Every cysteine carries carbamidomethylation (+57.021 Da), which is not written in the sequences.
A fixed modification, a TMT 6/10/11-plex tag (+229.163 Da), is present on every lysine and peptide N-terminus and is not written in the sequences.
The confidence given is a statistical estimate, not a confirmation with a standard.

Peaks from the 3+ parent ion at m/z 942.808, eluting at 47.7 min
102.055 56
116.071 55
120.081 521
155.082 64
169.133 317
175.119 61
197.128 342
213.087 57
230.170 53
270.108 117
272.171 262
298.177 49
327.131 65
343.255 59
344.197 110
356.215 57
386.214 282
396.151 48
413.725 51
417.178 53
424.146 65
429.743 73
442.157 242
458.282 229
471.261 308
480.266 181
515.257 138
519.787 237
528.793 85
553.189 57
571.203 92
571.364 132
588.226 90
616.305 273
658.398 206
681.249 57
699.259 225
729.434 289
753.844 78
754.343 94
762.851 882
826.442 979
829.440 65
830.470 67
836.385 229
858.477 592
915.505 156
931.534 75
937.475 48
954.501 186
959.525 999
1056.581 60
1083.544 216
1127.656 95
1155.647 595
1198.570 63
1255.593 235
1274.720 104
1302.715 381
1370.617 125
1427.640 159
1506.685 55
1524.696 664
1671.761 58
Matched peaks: 102.055 (imm(E)), 120.081 (imm(F)), 155.082 (PG internal), 169.133 (PV-CO internal), 175.119 (y1), 197.128 (PV internal), 230.170 (tag ion), 270.108 (PGN[+0.9840] internal), 272.171 (y2), 298.177 (TPV internal), 327.131 (PGN[+0.9840]G internal), 343.255 (b1), 344.197 (PVF internal), 386.214 (y3), 413.725 (y7++), 417.178 (FPGN[+0.9840] internal), 442.157 (PGN[+0.9840]GD internal), 458.282 (b2), 515.257 (y4), 571.203 (PGN[+0.9840]GDE internal), 571.364 (b3), 616.305 (y5), 658.398 (b4), 729.434 (b5), 753.844 (y14-H2O++), 754.343 (y14-NH3++), 762.851 (y14++), 826.442 (y7), 836.385 (y15++), 858.477 (b6), 931.534 (a7), 937.475 (y8-NH3), 954.501 (y8), 959.525 (b7), 1056.581 (b8), 1083.544 (y9), 1127.656 (a9), 1155.647 (b9), 1198.570 (y10), 1255.593 (y11), 1274.720 (a10), 1302.715 (b10), 1370.617 (y12), 1427.640 (y13), 1506.685 (y14-H2O), 1524.696 (y14), 1671.761 (y15)
Peptide call: LDLSAETPVFPGN[+0.9840]GDEQPLTENPR 99%
PTMs: deamidation on N13
Formula: C120[13C]4H193N30[15N]O44
Share of listed intensity explained: 85%
From protein: Pro-opiomelanocortin (Pomc, P01194)
Position in protein: 52-75
Species: Rattus norvegicus
Precursor neutral mass: 2825.402 Da

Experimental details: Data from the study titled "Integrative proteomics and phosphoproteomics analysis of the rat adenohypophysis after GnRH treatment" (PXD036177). The origin of the sample is Rattus norvegicus. Experimental condition: material: adenohypophysis; multiplexed conditions: negative control and GnRH (gonadorelin) treated. Proteins were cut into peptides with trypsin. Mass spectrometer Q Exactive HF, fragmentation HCD.